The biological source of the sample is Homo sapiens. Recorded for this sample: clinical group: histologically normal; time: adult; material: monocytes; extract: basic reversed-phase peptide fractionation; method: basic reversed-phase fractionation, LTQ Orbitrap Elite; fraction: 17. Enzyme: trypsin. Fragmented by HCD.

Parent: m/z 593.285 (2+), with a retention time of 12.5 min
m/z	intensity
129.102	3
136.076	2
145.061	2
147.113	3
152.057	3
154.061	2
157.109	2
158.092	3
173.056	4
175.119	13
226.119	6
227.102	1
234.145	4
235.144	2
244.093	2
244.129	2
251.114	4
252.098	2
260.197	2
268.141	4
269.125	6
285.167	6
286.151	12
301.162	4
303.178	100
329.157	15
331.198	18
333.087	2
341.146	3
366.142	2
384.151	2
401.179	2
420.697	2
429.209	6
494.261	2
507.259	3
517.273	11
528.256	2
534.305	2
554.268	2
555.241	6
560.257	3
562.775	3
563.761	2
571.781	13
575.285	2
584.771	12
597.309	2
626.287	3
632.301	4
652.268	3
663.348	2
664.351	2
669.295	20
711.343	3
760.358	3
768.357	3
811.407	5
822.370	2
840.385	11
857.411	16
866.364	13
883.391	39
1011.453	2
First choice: [+43.0058]-ERPQDVDQR [confident]
Mods: carbamylation on the N-terminus; Monoisotopic mass: 1184.5534 Da; Backbone bonds with an ion: 8 of 8; Protein match: RAC-alpha serine/threonine-protein kinase (AKT1, P31749); Organism: Homo sapiens
Peak labels:
129.102	3	?
136.076	2	?
145.061	2	a1
147.113	3	?
152.057	3	?
154.061	2	?
157.109	2	y1-H2O
158.092	3	y1-NH3
173.056	4	b1
175.119	13	y1
226.119	6	internal-PQ
227.102	1	?
234.145	4	?
235.144	2	?
244.093	2	internal-QD
244.129	2	?
251.114	4	?
252.098	2	?
260.197	2	?
268.141	4	?
269.125	6	b4-NH3++
285.167	6	y2-H2O
286.151	12	y2-NH3
301.162	4	a2
303.178	100	y2
329.157	15	b2
331.198	18	?
333.087	2	?
341.146	3	internal-PQD
366.142	2	?
384.151	2	?
401.179	2	y3-NH3
420.697	2	y7-NH3++
429.209	6	y7++
494.261	2	?
507.259	3	y8++
517.273	11	y4
528.256	2	?
534.305	2	?
554.268	2	b4
555.241	6	internal-PQDVD
560.257	3	?
562.775	3	?
563.761	2	?
571.781	13	?
575.285	2	?
584.771	12	p-NH3++
597.309	2	?
626.287	3	?
632.301	4	y5
652.268	3	b5-NH3
663.348	2	?
664.351	2	?
669.295	20	b5
711.343	3	?
760.358	3	y6
768.357	3	b6
811.407	5	?
822.370	2	?
840.385	11	y7-NH3
857.411	16	y7
866.364	13	b7-NH3
883.391	39	b7
1011.453	2	b8